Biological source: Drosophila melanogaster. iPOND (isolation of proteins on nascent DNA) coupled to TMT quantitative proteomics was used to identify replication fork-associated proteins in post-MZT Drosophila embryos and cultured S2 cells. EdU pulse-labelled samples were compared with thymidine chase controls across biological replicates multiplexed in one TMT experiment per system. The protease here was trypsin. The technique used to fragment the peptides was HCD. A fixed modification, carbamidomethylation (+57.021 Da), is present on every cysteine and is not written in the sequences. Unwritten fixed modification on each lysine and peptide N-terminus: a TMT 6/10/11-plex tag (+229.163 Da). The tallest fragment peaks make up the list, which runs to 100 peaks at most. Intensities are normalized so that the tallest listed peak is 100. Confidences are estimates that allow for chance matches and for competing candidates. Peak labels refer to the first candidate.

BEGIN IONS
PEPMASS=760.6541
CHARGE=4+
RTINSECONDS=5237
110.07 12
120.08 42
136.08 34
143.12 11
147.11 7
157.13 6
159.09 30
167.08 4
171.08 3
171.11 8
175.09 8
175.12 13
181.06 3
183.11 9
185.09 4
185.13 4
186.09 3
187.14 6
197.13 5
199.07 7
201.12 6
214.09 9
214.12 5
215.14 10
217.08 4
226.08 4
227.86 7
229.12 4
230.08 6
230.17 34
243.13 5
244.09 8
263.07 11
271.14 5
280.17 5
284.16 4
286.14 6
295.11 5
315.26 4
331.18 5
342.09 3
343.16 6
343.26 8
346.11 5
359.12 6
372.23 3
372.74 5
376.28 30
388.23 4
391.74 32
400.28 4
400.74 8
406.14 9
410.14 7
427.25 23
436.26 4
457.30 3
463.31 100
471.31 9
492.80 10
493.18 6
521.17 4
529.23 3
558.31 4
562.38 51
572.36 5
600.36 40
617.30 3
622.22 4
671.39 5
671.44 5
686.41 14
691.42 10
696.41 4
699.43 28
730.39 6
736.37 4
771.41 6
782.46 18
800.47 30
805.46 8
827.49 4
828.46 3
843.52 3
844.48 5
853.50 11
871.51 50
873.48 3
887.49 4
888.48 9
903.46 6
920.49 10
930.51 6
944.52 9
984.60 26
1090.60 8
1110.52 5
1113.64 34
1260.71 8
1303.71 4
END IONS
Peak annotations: imm(F) 120.08; int. IG-CO 143.12; int. AI-CO 157.13; int. IG 171.11; int. VT-H2O 183.11; int. AI 185.13; int. TI-CO 187.14; int. TI-H2O 197.13; int. DT-H2O 199.07; int. VT 201.12; int. GGV 214.12; int. TI 215.14; int. DT 217.08; int. NE-H2O 226.08; int. EV 229.12; int. DN 230.08; cleaved tag 230.17; int. IE 243.13; int. NE 244.09; int. M(+15.99)D 263.07; int. GGVG 271.14; int. GID 286.14; int. FM(+15.99) 295.11; a1+ 315.26; int. IDN 343.16; b1+ 343.26; int. DNE 359.12; y1+ 376.28; b2+ 400.28; int. FM(+15.99)D 410.14; y2+ 463.31; b3+ 471.31; y3+ 562.38; a4+ 572.36; b4+ 600.36; a5+ 671.44; y4+ 691.42; b5+ 699.43; b6-H2O+ 782.46; b6+ 800.47; y5+ 805.46; a7+ 843.52; b7-H2O+ 853.50; b7+ 871.51; y6-NH3+ 903.46; y6+ 920.49; b8+ 984.60; y8+ 1090.60; b9+ 1113.64; b10+ 1260.71; y11+ 1303.71
Sequences that fit: {"LGAEVTAIEFM(+15.99)DTIGGVGIDNEVSK": "very high, 99%"}
Theoretical neutral mass: 3038.5888 Da
Mass error: -0.5 ppm
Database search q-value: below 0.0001
Protein: Dihydrolipoyl dehydrogenase (Dld, Q9VVL7)
Taxon: Drosophila melanogaster
Observed mass: 3038.587 Da
Order not shown by the fragments: M11-I14, G15-V17, G18-I19